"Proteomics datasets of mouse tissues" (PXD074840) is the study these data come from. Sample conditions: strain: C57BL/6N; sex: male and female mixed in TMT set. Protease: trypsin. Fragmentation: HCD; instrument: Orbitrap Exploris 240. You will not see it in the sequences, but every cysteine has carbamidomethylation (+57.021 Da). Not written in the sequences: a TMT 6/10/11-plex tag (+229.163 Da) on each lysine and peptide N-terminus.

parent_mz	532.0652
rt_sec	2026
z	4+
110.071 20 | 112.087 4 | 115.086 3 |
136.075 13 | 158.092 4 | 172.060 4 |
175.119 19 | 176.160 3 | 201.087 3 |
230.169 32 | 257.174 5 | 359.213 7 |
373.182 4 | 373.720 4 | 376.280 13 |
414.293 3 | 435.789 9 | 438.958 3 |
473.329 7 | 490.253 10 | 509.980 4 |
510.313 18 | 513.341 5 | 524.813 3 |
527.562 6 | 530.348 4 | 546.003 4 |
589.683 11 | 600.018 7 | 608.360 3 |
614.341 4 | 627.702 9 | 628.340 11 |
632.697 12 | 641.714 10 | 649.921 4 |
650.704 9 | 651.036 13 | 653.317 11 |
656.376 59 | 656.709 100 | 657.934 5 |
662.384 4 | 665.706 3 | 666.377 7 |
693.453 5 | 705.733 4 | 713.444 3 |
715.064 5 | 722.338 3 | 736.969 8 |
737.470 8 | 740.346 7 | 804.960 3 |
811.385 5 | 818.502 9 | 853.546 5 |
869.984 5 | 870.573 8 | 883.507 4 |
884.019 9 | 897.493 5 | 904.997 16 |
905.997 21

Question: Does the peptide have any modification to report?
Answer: No, none to report.

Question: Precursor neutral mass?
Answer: The m/z less the proton mass (1.00728), all multiplied by 4, is 2124.232 Da.

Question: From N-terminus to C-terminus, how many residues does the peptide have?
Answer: The peptide is 13 residues long.

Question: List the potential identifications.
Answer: EMYSASKPLKGAR
Conf.: 0.99

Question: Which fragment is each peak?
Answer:
- y1, 175.119
- y6, 870.573
- y6++, 435.789
- y8++, 657.934
- y8+++, 438.958
- y9++, 693.453
- y10++, 736.969
- y11++, 818.502
- y11+++, 546.003
- y12++, 884.019
- y12+++, 589.683
- b1, 359.213
- b2, 490.253
- b3, 653.317
- b4, 740.346
- b5, 811.385
- b7++, 628.340
- b10+++, 608.360
- y1-NH3, 158.092
- y6-NH3, 853.546
- b4-H2O, 722.338
- precursor-H2O++++, 527.562
- Imm-R-NH3, 112.087
- Imm-Y, 136.075
- cleaved tag, 230.169
- y10++ M+1, 737.470

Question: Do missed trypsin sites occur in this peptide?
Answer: No cut occurred after K10, so the count is 1.

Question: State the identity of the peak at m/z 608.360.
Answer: Peak at m/z 608.360, assigned b10+++: the first 10 residues (EMYSASKPLK), charge 3+.

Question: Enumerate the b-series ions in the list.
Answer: b1, b2, b3, b4, b5, b7 and b10.

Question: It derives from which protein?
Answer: Adenosylhomocysteinase (Ahcy, P50247), residues 37 to 49 (other genes whose proteins hold it: 2).